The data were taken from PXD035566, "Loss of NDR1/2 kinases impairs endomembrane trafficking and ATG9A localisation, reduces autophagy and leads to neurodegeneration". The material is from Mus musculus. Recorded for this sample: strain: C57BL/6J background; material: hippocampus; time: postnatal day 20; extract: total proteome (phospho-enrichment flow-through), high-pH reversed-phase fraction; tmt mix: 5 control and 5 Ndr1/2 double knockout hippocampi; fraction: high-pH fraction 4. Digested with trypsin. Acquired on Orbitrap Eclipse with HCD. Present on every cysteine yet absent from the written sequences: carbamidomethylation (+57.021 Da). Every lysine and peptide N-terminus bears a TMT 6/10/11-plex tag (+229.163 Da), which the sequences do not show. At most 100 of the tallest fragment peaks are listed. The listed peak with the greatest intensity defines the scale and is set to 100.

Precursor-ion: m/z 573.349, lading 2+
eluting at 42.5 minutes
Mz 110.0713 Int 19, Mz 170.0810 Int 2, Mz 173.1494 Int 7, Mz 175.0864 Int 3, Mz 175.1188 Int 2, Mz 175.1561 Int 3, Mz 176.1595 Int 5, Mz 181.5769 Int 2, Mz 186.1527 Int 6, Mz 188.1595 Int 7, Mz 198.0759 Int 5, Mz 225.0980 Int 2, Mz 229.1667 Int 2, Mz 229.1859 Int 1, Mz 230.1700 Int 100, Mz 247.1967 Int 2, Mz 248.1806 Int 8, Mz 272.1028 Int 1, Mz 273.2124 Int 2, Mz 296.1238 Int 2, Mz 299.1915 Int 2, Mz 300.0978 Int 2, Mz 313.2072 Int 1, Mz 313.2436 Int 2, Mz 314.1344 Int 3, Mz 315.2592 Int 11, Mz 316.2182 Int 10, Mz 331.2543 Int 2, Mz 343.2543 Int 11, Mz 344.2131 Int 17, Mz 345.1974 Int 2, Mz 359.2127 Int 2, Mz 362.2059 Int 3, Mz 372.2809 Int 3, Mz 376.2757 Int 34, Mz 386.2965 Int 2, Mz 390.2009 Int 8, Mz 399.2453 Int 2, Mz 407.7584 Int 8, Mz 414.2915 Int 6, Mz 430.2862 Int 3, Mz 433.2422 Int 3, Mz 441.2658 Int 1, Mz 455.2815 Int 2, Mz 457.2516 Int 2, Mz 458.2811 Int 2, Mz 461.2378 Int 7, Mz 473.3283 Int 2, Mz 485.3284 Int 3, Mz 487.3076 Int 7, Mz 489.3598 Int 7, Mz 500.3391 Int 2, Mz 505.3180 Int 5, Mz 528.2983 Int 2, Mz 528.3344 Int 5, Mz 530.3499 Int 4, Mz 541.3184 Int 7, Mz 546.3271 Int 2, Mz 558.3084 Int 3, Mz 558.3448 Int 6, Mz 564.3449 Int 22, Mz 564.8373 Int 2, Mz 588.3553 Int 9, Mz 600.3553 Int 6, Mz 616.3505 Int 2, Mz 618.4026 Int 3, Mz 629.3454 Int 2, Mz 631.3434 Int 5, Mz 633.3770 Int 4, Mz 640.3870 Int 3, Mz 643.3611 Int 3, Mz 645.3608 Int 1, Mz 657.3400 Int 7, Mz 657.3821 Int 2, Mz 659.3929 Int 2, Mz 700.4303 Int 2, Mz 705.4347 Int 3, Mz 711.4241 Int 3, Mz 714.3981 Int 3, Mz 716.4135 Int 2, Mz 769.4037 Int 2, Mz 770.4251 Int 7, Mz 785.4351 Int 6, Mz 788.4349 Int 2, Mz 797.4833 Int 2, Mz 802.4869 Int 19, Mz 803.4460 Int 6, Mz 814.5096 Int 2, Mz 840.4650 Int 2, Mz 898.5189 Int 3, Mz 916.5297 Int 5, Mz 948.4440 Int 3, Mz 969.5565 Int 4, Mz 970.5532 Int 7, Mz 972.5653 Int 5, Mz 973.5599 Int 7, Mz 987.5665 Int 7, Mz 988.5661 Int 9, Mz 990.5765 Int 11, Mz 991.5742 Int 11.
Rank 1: ISGAPDK (95%)
Calculated mass: 1144.6858 Da
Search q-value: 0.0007
Ion assignments: 230.1700 = intact tag, 315.2592 = a1, 343.2543 = b1, 376.2757 = y1, 430.2862 = b2, 487.3076 = b3, 530.3499 = a4, 558.3448 = b4, 564.3449 = prec-H2O^2, 564.8373 = prec-NH3^2, 588.3553 = y3, 659.3929 = y4, 716.4135 = y5, 770.4251 = b6, 785.4351 = y6-H2O, 803.4460 = y6